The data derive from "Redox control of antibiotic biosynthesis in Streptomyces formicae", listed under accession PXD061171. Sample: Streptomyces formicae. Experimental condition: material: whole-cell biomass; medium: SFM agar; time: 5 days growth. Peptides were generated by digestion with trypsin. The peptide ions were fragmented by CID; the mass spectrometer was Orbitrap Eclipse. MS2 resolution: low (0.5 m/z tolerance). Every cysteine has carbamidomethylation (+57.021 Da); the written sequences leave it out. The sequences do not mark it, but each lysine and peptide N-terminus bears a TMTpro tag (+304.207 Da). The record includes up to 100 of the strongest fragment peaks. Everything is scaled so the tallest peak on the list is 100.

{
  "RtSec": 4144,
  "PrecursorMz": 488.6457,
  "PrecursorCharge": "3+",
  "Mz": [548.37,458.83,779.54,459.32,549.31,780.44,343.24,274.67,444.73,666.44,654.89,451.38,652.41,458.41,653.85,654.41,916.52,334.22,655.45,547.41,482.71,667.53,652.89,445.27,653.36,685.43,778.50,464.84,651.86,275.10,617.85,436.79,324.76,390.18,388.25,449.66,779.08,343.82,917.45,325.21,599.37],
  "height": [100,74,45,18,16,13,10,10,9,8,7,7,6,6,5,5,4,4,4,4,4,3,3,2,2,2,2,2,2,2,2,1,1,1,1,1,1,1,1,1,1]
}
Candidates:
- ITFLHPK - 0.98
Precursor error: -0.3 ppm
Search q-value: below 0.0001
Observed mass: 1462.915 Da
Order not shown by the fragments: I1-F3
Marked peaks: 274.67 -> y2^2 | 343.24 -> y3^2 | 451.38 -> y1 | 458.83 -> b5^2 | 482.71 -> prec-H2O^3 | 548.37 -> y2 | 549.31 -> y2 isotope | 666.44 -> b3 | 685.43 -> y3 | 779.54 -> b4 | 780.44 -> b4 isotope | 916.52 -> b5 | 917.45 -> b5 isotope